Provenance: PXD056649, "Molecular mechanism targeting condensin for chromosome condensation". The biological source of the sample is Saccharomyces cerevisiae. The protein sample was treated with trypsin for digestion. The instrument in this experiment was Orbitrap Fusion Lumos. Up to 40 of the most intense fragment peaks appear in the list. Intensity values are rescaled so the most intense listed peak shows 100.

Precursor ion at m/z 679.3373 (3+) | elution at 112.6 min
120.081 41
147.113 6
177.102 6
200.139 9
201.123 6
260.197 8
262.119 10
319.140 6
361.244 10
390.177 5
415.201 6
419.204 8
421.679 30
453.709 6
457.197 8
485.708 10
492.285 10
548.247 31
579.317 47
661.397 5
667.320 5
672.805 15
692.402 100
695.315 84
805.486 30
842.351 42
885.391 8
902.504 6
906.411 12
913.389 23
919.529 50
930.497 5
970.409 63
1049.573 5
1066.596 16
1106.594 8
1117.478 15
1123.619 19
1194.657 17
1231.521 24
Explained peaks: 120.081 immonium F, 147.113 y1, 201.123 int IS, 260.197 y2, 262.119 int FN, 319.140 int GFN, 361.244 y3, 390.177 int AGFN, 419.204 b3, 421.679 b6(2+), 457.197 b7(2+), 485.708 b8(2+), 492.285 y4, 548.247 b4, 579.317 y5, 667.320 a5, 672.805 b11(2+), 692.402 y6, 695.315 b5, 805.486 y7, 842.351 b6, 885.391 a7, 902.504 y8-NH3, 906.411 b8-CH4SO, 913.389 b7, 919.529 y8, 970.409 b8, 1049.573 y9-NH3, 1066.596 y9, 1106.594 y10-NH3, 1117.478 b9, 1123.619 y10, 1194.657 y11, 1231.521 b10
Candidate: RFDEFM(ox)AGFNIISMTLK - 99%
Modifications: oxidation on M6 | Monoisotopic mass: 2034.9907 Da | Mass error: -0.3 ppm | Matched intensity: 95% | Organism: Saccharomyces cerevisiae | Measured neutral mass: 2034.990 Da